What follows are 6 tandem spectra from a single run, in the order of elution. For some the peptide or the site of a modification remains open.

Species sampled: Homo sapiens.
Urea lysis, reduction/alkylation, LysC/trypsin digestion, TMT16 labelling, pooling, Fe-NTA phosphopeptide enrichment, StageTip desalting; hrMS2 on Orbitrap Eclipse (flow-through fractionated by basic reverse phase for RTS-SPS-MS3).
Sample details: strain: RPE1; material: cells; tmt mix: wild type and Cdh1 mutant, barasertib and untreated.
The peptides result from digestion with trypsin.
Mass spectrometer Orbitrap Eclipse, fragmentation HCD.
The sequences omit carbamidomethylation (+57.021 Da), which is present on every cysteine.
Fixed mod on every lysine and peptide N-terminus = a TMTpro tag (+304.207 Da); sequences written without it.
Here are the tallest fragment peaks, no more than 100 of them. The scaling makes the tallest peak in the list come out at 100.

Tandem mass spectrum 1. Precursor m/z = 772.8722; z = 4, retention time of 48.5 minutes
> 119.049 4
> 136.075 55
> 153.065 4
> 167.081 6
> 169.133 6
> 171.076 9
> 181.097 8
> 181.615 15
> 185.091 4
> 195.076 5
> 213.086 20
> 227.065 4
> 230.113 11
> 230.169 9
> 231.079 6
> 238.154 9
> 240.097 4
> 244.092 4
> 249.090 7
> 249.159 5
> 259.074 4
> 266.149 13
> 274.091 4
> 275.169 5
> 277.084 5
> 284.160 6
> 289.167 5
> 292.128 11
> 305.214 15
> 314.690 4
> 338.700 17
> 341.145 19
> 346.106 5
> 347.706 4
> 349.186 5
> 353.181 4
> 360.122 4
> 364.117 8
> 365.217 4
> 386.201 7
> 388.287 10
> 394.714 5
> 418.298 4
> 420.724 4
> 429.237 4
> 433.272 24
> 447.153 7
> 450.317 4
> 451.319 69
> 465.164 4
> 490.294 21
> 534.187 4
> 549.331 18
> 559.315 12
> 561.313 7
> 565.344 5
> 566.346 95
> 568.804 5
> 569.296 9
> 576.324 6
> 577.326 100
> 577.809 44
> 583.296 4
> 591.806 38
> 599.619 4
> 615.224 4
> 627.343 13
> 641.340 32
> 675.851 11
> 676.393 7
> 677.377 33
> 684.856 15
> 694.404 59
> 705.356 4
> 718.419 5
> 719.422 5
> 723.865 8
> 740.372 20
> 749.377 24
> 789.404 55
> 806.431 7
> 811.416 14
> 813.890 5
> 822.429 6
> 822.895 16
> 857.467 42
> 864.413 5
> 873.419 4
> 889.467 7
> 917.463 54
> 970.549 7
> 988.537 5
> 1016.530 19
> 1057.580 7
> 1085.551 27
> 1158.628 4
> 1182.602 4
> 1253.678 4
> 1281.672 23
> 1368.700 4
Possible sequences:
* QGSPDQVS[Phospho]PVSEM[Oxidation]TSTSLYQDK, 0.99
Formula: C115[13C]14H209N28[15N]4O50PS
Monoisotopic mass: 3087.4605 Da
Protein: Microtubule-associated protein 1B (MAP1B, P46821)
Measured neutral mass: 3087.460 Da
Peak labels: 136.08 -> Imm-Y, 167.08 -> int. SP-H2O, 185.09 -> int. SP, 213.09 -> int. PD, 231.08 -> int. M[Oxidation]T-H2O, 244.09 -> int. DQ, 249.09 -> int. M[Oxidation]T, 259.07 -> int. EM[Oxidation]-H2O, 266.15 -> int. PVS-H2O, 277.08 -> int. EM[Oxidation], 284.16 -> int. PVS, 292.13 -> int. YQ, 305.21 -> tag ion, 338.70 -> y3-H2O 2+, 341.15 -> int. PDQ, 346.11 -> int. SEM[Oxidation]-H2O, 347.71 -> y3 2+, 364.12 -> int. SEM[Oxidation], 420.72 -> y4-NH3 2+, 429.24 -> y4 2+, 433.27 -> b1, 451.32 -> y1, 465.16 -> int. SEM[Oxidation]T, 490.29 -> b2, 549.33 -> a3, 559.32 -> b3-H2O, 566.35 -> y2, 577.33 -> b3, 676.39 -> y3-H2O, 677.38 -> y3-NH3, 694.40 -> y3, 789.40 -> b5, 857.47 -> y4, 889.47 -> a6, 917.46 -> b6, 970.55 -> y5, 988.54 -> a7, 1016.53 -> b7, 1057.58 -> y6, 1085.55 -> b8-H3PO4, 1158.63 -> y7, 1182.60 -> b9-H3PO4, 1281.67 -> b10-H3PO4, 1368.70 -> b11-H3PO4

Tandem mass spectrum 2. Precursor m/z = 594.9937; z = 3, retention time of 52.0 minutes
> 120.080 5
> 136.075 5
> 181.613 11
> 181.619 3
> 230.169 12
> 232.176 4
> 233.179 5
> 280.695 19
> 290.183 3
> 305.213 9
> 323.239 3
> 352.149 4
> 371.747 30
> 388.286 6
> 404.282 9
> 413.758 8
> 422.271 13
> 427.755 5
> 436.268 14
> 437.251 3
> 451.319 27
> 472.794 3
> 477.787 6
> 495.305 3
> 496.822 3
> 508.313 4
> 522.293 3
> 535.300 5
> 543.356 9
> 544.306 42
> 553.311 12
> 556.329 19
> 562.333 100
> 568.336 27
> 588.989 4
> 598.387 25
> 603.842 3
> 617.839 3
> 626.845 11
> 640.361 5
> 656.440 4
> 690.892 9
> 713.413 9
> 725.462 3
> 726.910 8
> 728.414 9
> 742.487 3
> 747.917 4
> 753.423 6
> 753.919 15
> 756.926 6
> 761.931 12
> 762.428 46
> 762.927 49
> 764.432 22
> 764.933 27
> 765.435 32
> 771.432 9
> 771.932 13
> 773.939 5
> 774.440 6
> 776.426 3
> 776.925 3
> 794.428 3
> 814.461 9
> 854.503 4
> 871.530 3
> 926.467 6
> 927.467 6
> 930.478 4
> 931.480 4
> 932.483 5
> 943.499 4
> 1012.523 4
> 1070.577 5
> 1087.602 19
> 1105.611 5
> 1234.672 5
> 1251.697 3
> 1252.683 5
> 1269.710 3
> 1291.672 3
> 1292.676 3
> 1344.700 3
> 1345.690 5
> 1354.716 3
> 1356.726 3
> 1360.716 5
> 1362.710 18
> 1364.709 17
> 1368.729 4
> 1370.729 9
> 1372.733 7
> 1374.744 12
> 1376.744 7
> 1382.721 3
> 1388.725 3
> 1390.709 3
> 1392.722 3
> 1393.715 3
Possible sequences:
* VRLS[Phospho]ETDFK, 0.99
Formula: C64[13C]14H130N15[15N]4O25P
Monoisotopic mass: 1781.9574 Da
Protein: Pre-mRNA-splicing regulator WTAP (WTAP, Q15007)
Measured neutral mass: 1781.959 Da
Peak labels: 120.08 -> Imm-F, 280.70 -> b2 2+, 305.21 -> tag ion, 371.75 -> b4-H3PO4 2+, 404.28 -> b1, 436.27 -> b5-H3PO4 2+, 451.32 -> y1, 543.36 -> b2-NH3, 544.31 -> b7-H3PO4 2+, 562.33 -> precursor-H3PO4 3+, 588.99 -> precursor-H2O 3+, 598.39 -> y2, 617.84 -> b8-H3PO4 2+, 656.44 -> b3-NH3, 713.41 -> y3, 742.49 -> b4-H3PO4, 814.46 -> y4, 871.53 -> b5-H3PO4, 943.50 -> y5, 1012.52 -> y6-H3PO4, 1087.60 -> b7-H3PO4, 1234.67 -> b8-H3PO4

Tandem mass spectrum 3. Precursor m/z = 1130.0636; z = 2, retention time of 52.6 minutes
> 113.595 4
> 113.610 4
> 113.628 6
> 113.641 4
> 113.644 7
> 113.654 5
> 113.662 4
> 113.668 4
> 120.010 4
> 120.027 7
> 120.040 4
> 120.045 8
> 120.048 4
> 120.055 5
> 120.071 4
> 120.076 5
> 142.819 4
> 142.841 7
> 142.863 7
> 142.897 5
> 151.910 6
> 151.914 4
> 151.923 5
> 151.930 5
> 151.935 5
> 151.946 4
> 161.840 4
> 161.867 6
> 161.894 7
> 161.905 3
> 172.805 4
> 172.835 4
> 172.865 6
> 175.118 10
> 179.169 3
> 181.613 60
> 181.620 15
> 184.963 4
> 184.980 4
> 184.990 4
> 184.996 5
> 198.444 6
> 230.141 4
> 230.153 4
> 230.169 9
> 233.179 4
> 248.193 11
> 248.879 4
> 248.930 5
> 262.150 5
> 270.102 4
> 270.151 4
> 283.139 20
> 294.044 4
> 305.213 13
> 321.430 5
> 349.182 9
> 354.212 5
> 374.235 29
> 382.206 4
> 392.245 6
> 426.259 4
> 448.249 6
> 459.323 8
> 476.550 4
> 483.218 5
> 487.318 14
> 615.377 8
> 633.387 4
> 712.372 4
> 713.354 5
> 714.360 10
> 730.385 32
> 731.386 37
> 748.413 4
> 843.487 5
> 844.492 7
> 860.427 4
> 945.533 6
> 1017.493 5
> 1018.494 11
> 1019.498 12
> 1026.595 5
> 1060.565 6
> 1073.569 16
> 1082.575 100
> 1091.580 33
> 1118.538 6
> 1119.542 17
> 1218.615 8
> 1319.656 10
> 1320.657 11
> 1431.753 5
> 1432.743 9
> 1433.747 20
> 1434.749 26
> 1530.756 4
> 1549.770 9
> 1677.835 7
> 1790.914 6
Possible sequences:
* SIQDLT[Phospho]VTGTEPGQVSSR, 0.85
* S[Phospho]IQDLTVTGTEPGQVSSR, 0.15
Same sequence; the site is what is uncertain.
Formula: C85[13C]7H157N24[15N]2O37P
Monoisotopic mass: 2258.1116 Da
Protein: Mitogen-activated protein kinase kinase kinase 7 (MAP3K7, O43318)
Measured neutral mass: 2258.113 Da
Peak labels for the leading candidate: 175.12 -> y1, 262.15 -> y2, 305.21 -> tag ion, 349.18 -> y3, 392.25 -> b1, 448.25 -> y4, 487.32 -> b2-H2O, 615.38 -> b3-H2O, 633.39 -> b3, 712.37 -> y7-H2O, 713.35 -> y7-NH3, 730.39 -> y7, 731.39 -> b4-NH3, 748.41 -> b4, 843.49 -> b5-H2O, 1017.49 -> y10, 1118.54 -> y11, 1431.75 -> b11-H3PO4

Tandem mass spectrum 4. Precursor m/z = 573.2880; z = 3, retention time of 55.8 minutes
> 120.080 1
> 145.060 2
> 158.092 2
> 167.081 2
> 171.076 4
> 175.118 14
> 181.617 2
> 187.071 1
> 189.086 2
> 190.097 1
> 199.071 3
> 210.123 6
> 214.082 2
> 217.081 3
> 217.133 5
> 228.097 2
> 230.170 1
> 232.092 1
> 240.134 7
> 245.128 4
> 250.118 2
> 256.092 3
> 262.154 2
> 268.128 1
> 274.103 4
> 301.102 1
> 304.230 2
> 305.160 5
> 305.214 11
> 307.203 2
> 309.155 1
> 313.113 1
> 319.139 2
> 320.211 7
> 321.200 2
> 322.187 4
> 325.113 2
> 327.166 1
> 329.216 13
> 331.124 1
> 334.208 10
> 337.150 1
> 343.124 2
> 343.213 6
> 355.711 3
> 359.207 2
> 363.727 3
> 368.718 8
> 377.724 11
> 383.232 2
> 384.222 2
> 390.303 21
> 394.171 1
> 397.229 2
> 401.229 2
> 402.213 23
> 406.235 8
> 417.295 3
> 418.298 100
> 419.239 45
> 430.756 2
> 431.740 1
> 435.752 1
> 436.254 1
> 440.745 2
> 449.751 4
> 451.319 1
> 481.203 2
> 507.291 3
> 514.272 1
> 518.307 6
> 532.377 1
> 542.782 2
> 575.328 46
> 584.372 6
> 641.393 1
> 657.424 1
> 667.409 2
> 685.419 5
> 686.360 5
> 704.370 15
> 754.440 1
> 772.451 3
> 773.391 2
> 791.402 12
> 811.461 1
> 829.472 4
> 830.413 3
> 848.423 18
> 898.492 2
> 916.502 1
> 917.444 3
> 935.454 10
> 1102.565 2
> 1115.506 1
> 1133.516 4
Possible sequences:
* LPS[Phospho]TSGSEGVPFR, 0.80
* LPST[Phospho]SGSEGVPFR, 0.15
Same sequence; the site is what is uncertain.
Protein: Ephrin type-A receptor 2 (EPHA2, P29317)
Measured neutral mass: 1716.842 Da
Peak labels for the leading candidate: 120.08 -> Imm-F, 145.06 -> int. SG, 158.09 -> y1-NH3, 171.08 -> int. TS-H2O, 175.12 -> y1, 187.07 -> int. EG, 189.09 -> int. TS, 199.07 -> int. SE-H2O, 210.12 -> y3 2+, 214.08 -> int. SGS-H2O, 217.08 -> int. SE, 217.13 -> int. PF-CO, 232.09 -> int. SGS, 245.13 -> int. PF, 256.09 -> int. GSE-H2O, 274.10 -> int. GSE, 305.16 -> y2-NH3, 305.21 -> tag ion, 322.19 -> y2, 331.12 -> int. GSEG, 390.30 -> a1, 401.23 -> y3-H2O, 402.21 -> y3-NH3, 418.30 -> b1, 419.24 -> y3, 518.31 -> y4, 575.33 -> y5, 584.37 -> b3-H3PO4, 685.42 -> b4-H3PO4, 686.36 -> y6-H2O, 704.37 -> y6, 772.45 -> b5-H3PO4, 773.39 -> y7-H2O, 791.40 -> y7, 829.47 -> b6-H3PO4, 830.41 -> y8-H2O, 848.42 -> y8, 916.50 -> b7-H3PO4, 917.44 -> y9-H2O, 935.45 -> y9, 1102.57 -> b9-H3PO4

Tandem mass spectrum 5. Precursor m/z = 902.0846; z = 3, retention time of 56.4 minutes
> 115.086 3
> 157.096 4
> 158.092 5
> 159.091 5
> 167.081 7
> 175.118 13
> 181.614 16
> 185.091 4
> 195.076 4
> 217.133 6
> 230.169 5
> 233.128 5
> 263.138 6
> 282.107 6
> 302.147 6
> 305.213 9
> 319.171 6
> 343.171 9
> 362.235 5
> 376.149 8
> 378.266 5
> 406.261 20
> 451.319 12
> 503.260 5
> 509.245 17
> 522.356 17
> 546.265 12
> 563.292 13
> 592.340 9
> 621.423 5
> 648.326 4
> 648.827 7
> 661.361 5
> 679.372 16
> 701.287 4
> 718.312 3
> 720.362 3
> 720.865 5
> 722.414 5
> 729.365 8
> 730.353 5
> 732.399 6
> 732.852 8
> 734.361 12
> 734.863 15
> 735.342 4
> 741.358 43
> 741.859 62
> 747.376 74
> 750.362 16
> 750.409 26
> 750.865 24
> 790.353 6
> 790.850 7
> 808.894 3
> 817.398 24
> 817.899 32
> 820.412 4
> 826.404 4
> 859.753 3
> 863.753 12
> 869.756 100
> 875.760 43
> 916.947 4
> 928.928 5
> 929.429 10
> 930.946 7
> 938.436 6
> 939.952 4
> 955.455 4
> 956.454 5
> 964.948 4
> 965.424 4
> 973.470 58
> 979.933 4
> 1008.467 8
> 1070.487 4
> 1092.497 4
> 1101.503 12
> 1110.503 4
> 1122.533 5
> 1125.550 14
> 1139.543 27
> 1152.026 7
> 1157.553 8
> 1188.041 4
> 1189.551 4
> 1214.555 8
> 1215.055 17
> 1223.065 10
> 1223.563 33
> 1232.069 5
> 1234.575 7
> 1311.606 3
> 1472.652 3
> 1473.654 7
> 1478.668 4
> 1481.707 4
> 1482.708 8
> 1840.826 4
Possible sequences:
* TWSAPYDGERPS[Phospho]PEPSPFGSR, 0.99
Formula: C111[13C]7H172N29[15N]2O40P
Monoisotopic mass: 2703.2291 Da
Protein: FHF complex subunit HOOK-interacting protein 1B (FHIP1B, Q8N612)
Measured neutral mass: 2703.232 Da
Peak labels: 158.09 -> y1-NH3, 159.09 -> Imm-W, 175.12 -> y1, 302.15 -> y3-NH3, 305.21 -> tag ion, 319.17 -> y3, 343.17 -> int. GER, 376.15 -> int. PYD, 378.27 -> a1, 406.26 -> b1, 546.27 -> y5-NH3, 563.29 -> y5, 592.34 -> b2, 648.33 -> y12-H3PO4 2+, 648.83 -> y12-H3PO4 2+ 13C, 661.36 -> b3-H2O, 679.37 -> b3, 718.31 -> int. PYDGER, 722.41 -> a4, 729.37 -> y7-H2O, 730.35 -> y7-NH3, 732.40 -> b4-H2O, 734.36 -> b10 2+, 734.86 -> b10 2+ 13C, 741.36 -> y14-H3PO4 2+, 741.86 -> y14-H3PO4 2+ 13C, 747.38 -> y7, 750.41 -> b4, 790.35 -> y14 2+, 790.85 -> y14 2+ 13C, 817.40 -> b12-H3PO4 2+, 817.90 -> b12-H3PO4 2+ 13C, 928.93 -> y17-H3PO4 2+, 929.43 -> y17-H3PO4 2+ 13C, 955.46 -> y9-H2O, 973.47 -> y9, 1125.55 -> b7, 1139.54 -> y11-H3PO4, 1311.61 -> b9, 1481.71 -> y14-H3PO4

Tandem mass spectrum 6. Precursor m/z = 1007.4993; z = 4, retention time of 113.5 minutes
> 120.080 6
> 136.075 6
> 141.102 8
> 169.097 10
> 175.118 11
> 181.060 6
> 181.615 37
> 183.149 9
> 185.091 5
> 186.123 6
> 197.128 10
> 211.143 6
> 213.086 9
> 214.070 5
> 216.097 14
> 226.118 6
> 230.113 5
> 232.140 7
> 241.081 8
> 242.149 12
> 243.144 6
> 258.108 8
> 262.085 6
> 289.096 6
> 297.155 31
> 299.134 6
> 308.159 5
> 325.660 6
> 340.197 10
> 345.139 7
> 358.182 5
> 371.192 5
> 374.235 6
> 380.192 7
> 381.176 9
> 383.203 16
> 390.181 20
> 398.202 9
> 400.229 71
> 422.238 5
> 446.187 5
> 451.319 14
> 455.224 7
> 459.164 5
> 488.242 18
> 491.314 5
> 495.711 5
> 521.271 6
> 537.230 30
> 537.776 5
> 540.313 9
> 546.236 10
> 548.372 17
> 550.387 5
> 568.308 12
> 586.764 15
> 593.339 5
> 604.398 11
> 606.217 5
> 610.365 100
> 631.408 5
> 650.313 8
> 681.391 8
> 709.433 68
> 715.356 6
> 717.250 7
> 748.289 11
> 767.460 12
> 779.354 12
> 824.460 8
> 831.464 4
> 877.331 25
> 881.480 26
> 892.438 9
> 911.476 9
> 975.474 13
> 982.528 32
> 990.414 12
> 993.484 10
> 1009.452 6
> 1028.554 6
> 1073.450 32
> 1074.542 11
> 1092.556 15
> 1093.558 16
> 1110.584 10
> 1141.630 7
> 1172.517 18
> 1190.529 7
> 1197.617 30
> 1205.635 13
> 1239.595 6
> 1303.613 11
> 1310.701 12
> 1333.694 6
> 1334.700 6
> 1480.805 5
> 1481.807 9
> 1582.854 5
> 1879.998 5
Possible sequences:
* S[Phospho]M[Oxidation]EELTVIQCTSQELPAQTGLLSQTGDVPLPAGR, 0.99
Formula: C161[13C]7H282N43[15N]2O62PS2
Monoisotopic mass: 4025.9652 Da
Protein: Uncharacterized protein FLJ45252 (Q6ZSR9)
Measured neutral mass: 4025.968 Da
Peak labels: 141.10 -> int. PA-CO, 169.10 -> int. PA, 175.12 -> y1, 183.15 -> int. LP-CO, 197.13 -> int. VP, 211.14 -> int. LP, 216.10 -> int. SQ, 226.12 -> int. PAG, 230.11 -> int. QT, 232.14 -> y2, 242.15 -> int. IQ, 258.11 -> int. QE, 262.09 -> int. CT, 289.10 -> int. QC, 297.16 -> int. PAQ, 345.14 -> int. SQE, 371.19 -> int. QEL, 383.20 -> y4-NH3, 398.20 -> int. PAQT, 400.23 -> y4, 446.19 -> int. TSQE, 455.22 -> int. PAQTG, 521.27 -> b2-H3PO4, 568.31 -> int. PAQTGL, 593.34 -> y6-NH3, 610.37 -> y6, 650.31 -> b3-H3PO4, 709.43 -> y7, 748.29 -> b3, 779.35 -> b4-H3PO4, 824.46 -> y8, 877.33 -> b4, 881.48 -> y9, 892.44 -> b5-H3PO4, 982.53 -> y10, 990.41 -> b5, 993.48 -> b6-H3PO4, 1073.45 -> b6-H2O, 1092.56 -> b7-H3PO4, 1093.56 -> y11-NH3, 1110.58 -> y11, 1172.52 -> b7-H2O, 1190.53 -> b7, 1197.62 -> y12, 1205.64 -> b8-H3PO4, 1303.61 -> b8, 1310.70 -> y13, 1333.69 -> b9-H3PO4, 1334.70 -> b9-H3PO4 13C, 1480.81 -> y15, 1481.81 -> y15 13C